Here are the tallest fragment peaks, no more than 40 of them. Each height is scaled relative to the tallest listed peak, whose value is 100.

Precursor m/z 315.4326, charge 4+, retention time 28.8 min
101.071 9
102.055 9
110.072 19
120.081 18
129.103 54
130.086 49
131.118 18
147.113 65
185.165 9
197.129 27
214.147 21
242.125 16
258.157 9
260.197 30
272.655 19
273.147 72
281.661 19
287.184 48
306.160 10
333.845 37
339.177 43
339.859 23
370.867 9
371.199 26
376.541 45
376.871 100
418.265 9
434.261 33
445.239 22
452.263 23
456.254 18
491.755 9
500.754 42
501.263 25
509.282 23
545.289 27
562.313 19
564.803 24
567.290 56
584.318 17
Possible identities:
1. LQARLDQMRK (confidence 0.99)
Mods: none; Order not fixed by the main ion series: L1-Q2, A3-L5, M8-R9
Identified fragments: {"imm(Q)": 101.071, "y1-H2O": 129.103, "y1-NH3": 130.086, "y1": 147.113, "y4-NH3++": 273.147, "y4++": 281.661, "y5++": 339.177, "y8+++": 339.859, "y3": 434.261, "b4-NH3": 452.263, "int ARLD": 456.254, "y8++": 509.282, "y4-NH3": 545.289, "y4": 562.313, "y9-NH3++": 564.803}

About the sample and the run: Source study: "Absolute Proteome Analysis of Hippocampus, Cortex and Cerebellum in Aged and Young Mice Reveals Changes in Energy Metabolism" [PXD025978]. The sample analysed here came from Mus musculus. The protease here was trypsin. MS2 spectra: HCD, acquired on Q Exactive HF.